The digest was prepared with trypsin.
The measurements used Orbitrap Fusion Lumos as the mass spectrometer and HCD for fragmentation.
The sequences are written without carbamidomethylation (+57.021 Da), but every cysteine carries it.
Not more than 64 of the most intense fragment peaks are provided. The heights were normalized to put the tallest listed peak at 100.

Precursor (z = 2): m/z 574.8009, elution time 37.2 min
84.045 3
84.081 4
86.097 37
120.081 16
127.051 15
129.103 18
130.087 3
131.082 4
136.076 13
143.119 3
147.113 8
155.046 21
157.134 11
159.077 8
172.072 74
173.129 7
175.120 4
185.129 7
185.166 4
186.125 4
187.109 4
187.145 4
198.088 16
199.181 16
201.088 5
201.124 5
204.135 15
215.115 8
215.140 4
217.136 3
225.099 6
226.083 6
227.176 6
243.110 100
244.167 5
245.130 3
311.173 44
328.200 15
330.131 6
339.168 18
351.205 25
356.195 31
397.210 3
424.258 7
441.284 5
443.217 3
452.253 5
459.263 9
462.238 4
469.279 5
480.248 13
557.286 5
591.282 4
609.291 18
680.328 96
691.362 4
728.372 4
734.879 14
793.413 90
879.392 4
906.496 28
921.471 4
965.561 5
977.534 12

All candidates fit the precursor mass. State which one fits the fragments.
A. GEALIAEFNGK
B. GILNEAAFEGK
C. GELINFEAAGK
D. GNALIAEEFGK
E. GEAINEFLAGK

Selected: D, GNALIAEEFGK. Matched ions (b and y): 2 for A, 3 for B, 2 for C, 14 for D and 2 for E.

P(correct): 0.99
Identified fragments:
84.045	imm. E-H2O
84.081	imm. K-NH3
86.097	imm. L/I
120.081	imm. F
129.103	y1-H2O
130.087	y1-NH3
147.113	y1
155.046	b2-NH3
157.134	int. AL-CO
172.072	b2
185.129	int. AL
186.125	y2-H2O
187.109	y2-NH3
199.181	int. LI-CO
201.088	int. AE
204.135	y2
215.115	a3
225.099	b3-H2O
226.083	b3-NH3
227.176	int. LI
243.110	b3
328.200	a4
330.131	int. AEE
339.168	b4-NH3
351.205	y3
356.195	b4
397.210	y7^2
441.284	a5
443.217	int. IAEE
452.253	b5-NH3
462.238	y4-H2O
469.279	b5
480.248	y4
591.282	y5-H2O
609.291	y5
680.328	y6
793.413	y7
906.496	y8
977.534	y9